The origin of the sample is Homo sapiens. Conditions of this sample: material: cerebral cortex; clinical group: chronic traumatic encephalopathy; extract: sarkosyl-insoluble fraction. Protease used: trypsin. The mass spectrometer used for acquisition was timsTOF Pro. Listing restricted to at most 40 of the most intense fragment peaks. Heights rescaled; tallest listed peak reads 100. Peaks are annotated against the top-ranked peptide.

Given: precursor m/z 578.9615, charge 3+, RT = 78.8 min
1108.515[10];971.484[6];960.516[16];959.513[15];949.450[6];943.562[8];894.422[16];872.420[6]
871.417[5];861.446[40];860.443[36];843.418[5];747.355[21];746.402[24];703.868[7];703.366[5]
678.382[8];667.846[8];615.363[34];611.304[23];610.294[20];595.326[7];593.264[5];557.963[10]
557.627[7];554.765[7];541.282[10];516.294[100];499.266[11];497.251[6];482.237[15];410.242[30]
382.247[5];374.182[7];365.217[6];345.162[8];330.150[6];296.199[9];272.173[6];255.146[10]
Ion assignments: 482.237 is y(4) | 610.294 is y(5) +Q | 747.355 is y(6) +H | 374.182 is y(6)(2+) | 894.422 is y(7) +F | 497.251 is y(8)(2+) +V | 1108.515 is y(9) +D | 554.765 is y(9)(2+) | 611.304 is y(10)(2+) +I | 667.846 is y(11)(2+) +L | 703.366 is y(12)(2+) +A | 330.150 is b(3) +(+27.99)-AMV | 593.264 is y(5)-NH3 | 703.868 is y(12)(2+) M+1
Peptide matches:
1. (+27.99)-AMVALIDVFHQYSGR | 80%
Precursor neutral mass: 1733.863 Da